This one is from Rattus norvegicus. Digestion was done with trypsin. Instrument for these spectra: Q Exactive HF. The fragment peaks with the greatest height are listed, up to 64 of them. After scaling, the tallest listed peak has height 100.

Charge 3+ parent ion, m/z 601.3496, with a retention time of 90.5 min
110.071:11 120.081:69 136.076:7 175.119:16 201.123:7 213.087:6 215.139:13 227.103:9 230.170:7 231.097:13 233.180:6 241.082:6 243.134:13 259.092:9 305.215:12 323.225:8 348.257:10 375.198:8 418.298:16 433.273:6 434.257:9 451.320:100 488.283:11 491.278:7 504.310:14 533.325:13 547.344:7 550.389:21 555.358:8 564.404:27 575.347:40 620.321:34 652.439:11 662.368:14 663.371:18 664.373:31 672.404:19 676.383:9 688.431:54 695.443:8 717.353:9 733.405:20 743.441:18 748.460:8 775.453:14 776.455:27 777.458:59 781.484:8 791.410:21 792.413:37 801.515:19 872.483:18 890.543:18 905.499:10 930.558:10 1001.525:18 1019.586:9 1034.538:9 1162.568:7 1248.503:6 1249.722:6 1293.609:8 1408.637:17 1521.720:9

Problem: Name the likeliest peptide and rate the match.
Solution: [TMTpro]-QAALLEEAALLAER
Certainty: high, 99%

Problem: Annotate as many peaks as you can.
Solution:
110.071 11 ?
120.081 69 ?
136.076 7 ?
175.119 16 y1
201.123 7 ?
213.087 6 ?
215.139 13 ?
227.103 9 ?
230.170 7 ?
231.097 13 ?
233.180 6 ?
241.082 6 ?
243.134 13 ?
259.092 9 ?
305.215 12 intact tag
323.225 8 ?
348.257 10 ?
375.198 8 y3
418.298 16 ?
433.273 6 b1
434.257 9 ?
451.320 100 ?
488.283 11 y4
491.278 7 ?
504.310 14 b2
533.325 13 ?
547.344 7 ?
550.389 21 ?
555.358 8 ?
564.404 27 ?
575.347 40 b3
620.321 34 ?
652.439 11 ?
662.368 14 ?
663.371 18 ?
664.373 31 ?
672.404 19 y6
676.383 9 y13-18^2
688.431 54 b4
695.443 8 ?
717.353 9 ?
733.405 20 ?
743.441 18 y7
748.460 8 ?
775.453 14 ?
776.455 27 ?
777.458 59 ?
781.484 8 ?
791.410 21 ?
792.413 37 ?
801.515 19 b5
872.483 18 y8
890.543 18 ?
905.499 10 ?
930.558 10 b6
1001.525 18 y9
1019.586 9 ?
1034.538 9 ?
1162.568 7 ?
1248.503 6 ?
1249.722 6 ?
1293.609 8 ?
1408.637 17 ?
1521.720 9 ?

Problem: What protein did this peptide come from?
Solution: Spectrin, beta, non-erythrocytic 4 (Sptbn4, A0A0G2K677), residues 1082 to 1095 (shared; other genes: 1).

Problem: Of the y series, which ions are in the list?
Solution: y1, y3, y4, y6, y7, y8 and y9.

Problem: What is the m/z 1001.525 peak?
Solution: Ion: y9. m/z: 1001.525. Corresponds to the last 9 residues (EEAALLAER), charge 1+.